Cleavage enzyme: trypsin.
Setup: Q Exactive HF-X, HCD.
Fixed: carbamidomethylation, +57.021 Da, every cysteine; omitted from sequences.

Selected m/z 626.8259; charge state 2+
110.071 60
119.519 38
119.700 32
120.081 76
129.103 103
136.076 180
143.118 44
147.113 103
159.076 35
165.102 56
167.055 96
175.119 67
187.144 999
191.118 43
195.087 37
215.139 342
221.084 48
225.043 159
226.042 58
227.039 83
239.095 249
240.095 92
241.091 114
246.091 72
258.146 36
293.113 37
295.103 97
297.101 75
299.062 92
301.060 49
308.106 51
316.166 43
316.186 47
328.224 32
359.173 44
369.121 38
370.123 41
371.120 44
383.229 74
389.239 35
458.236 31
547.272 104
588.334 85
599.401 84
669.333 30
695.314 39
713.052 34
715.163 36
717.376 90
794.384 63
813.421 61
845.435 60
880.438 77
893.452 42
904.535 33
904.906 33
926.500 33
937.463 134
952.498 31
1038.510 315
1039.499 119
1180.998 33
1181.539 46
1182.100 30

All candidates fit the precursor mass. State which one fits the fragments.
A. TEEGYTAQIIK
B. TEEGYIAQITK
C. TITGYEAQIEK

Candidate C.

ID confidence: 99%
Assignments: 129.10: y1-H2O | 136.08: imm. Y | 147.11: y1 | 159.08: internal-TG | 187.14: a2 | 215.14: b2 | 258.15: y2-H2O | 293.11: internal-YE | 316.19: b3 | 389.24: y3 | 588.33: y5 | 717.38: y6 | 880.44: y7 | 937.46: y8 | 1038.51: y9